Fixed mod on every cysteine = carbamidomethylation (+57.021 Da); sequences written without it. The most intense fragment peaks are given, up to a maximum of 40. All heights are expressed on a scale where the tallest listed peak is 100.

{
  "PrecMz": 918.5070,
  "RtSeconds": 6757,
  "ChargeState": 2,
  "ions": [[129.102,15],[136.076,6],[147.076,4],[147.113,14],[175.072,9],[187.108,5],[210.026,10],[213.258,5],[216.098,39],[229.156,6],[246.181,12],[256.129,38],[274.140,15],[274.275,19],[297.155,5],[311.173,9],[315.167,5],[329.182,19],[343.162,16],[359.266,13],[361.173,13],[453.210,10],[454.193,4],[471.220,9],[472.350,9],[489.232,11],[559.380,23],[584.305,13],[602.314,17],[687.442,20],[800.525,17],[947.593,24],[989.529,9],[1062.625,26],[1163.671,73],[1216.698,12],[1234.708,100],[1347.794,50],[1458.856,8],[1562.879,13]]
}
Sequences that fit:
1. SSVSQLATDFIQSLLVK, 99%
PTMs: none | Elemental formula: C82H138N20O27 | Precursor error: -2.5 ppm | Protein match: Serine/threonine-protein kinase 17B (STK17B, O94768) | Location: 260-276 | Precursor neutral mass: 1834.999 Da | Stretches of unproven order: none
What each peak is: 129.10 = y1-H2O, 147.08 = a2, 147.11 = y1, 175.07 = b2, 187.11 = int(SV), 216.10 = int(SQ), 229.16 = y2-NH3, 246.18 = y2, 256.13 = b3-H2O, 274.14 = b3, 297.16 = int(VSQ-H2O), 311.17 = int(SQL-H2O), 315.17 = int(VSQ), 329.18 = int(SQL), 343.16 = b4-H2O, 359.27 = y3, 361.17 = b4, 471.22 = b5-H2O, 472.35 = y4, 489.23 = b5, 559.38 = y5, 584.31 = b6-H2O, 602.31 = b6, 687.44 = y6, 800.53 = y7, 947.59 = y8, 1062.63 = y9, 1163.67 = y10, 1216.70 = y11-H2O, 1234.71 = y11, 1347.79 = y12, 1562.88 = y14

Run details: The sample is from Homo sapiens. The sample: material: lung tissue; clinical group: lung adenocarcinoma tumor; method: nanoLC-MS/MS, Q Exactive Plus, data-dependent, label-free. Precursors were fragmented using HCD.